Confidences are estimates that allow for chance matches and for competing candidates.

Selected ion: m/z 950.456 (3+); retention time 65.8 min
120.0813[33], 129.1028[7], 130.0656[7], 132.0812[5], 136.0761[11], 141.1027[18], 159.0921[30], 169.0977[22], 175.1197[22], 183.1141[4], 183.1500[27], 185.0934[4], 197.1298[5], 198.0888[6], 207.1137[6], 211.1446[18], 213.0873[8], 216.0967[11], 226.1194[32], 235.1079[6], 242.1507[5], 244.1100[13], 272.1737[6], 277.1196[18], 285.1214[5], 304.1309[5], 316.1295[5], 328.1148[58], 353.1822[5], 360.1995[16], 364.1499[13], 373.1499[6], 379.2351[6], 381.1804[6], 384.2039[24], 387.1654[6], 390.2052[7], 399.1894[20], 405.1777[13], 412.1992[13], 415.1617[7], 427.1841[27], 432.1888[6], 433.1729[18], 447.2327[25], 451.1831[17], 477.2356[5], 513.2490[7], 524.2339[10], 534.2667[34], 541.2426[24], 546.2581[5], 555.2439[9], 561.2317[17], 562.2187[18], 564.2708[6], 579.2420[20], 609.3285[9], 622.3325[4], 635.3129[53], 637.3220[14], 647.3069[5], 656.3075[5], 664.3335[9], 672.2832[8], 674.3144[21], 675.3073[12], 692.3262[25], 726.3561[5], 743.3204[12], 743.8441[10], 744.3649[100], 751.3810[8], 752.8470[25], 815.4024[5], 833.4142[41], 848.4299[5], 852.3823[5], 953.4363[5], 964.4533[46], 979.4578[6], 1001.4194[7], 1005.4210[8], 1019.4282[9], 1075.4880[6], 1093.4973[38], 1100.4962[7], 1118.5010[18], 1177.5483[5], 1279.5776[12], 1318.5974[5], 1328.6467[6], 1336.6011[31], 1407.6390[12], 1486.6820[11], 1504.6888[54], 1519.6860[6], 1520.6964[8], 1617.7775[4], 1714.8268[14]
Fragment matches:
m/z 175.1197: y1
m/z 360.1995: y3
m/z 447.2327: y4
m/z 534.2667: y5
m/z 635.3129: y6
m/z 216.0967: b2
m/z 579.2420: b5
m/z 692.3262: b6
m/z 1019.4282: b9
m/z 1118.5010: b10
m/z 1328.6467: b12
m/z 964.4533: y9-NH3
m/z 1093.4973: y10-NH3
m/z 1279.5776: y11-NH3
m/z 1336.6011: y12-NH3
m/z 1407.6390: y13-NH3
m/z 1504.6888: y14-NH3
m/z 752.8470: y14-NH3^2
m/z 1617.7775: y15-NH3
m/z 1714.8268: y16-NH3
m/z 198.0888: b2-H2O
m/z 285.1214: b3-H2O
m/z 432.1888: b4-H2O
m/z 433.1729: b4-NH3
m/z 561.2317: b5-H2O
m/z 562.2187: b5-NH3
m/z 674.3144: b6-H2O
m/z 675.3073: b6-NH3
m/z 1001.4194: b9-H2O
m/z 1100.4962: b10-H2O
m/z 664.3335: a6
m/z 141.1027: int PA-CO
m/z 169.0977: int PA
m/z 183.1500: int IP-CO
m/z 185.0934: int PD-CO
m/z 197.1298: int VP
m/z 207.1137: int SF-CO
m/z 211.1446: int IP
m/z 213.0873: int PD
m/z 226.1194: int PAG
m/z 235.1079: int SF
m/z 244.1100: int GW
m/z 277.1196: int FE
m/z 316.1295: int WE
m/z 328.1148: int PDD
m/z 364.1499: int SFE
m/z 373.1499: int GWE
m/z 379.2351: int PLPA
m/z 390.2052: int FEI
m/z 412.1992: int PAGW
m/z 427.1841: int PDDV
m/z 451.1831: int SSFE
m/z 477.2356: int SFEI
m/z 524.2339: int PDDVP
m/z 541.2426: int PAGWE
m/z 622.3325: int PLPAGW
m/z 637.3220: int PDDVPL
m/z 120.0813: immonium F
m/z 159.0921: immonium W
Call: QSSFEIPDDVPLPAGWEM[Oxidation]AKTSSGQR, 90%
Modified residues: oxidation on M18
Molecular formula: C123H189N33O43S
Explained intensity: 71%
Backbone bonds with an ion: 11 of 25
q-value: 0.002
From protein: Transcriptional coactivator YAP1 (YAP1, P46937)
Species: Homo sapiens
Precursor neutral mass: 2848.346 Da
Order taken from the database: Q1-S2, S3-E5, P7-D9, P11-L12, P13-K20, G24-Q25

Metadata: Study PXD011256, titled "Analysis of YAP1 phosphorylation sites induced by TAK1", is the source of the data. The sample under study is from Homo sapiens. Sample conditions: strain: HEK293T; material: cells; genotype: Flag-YAP with HA-TAK1 kinase-dead overexpression; extract: anti-Flag immunoprecipitate (YAP). Digested with trypsin. Instrument: LTQ Orbitrap Elite, HCD.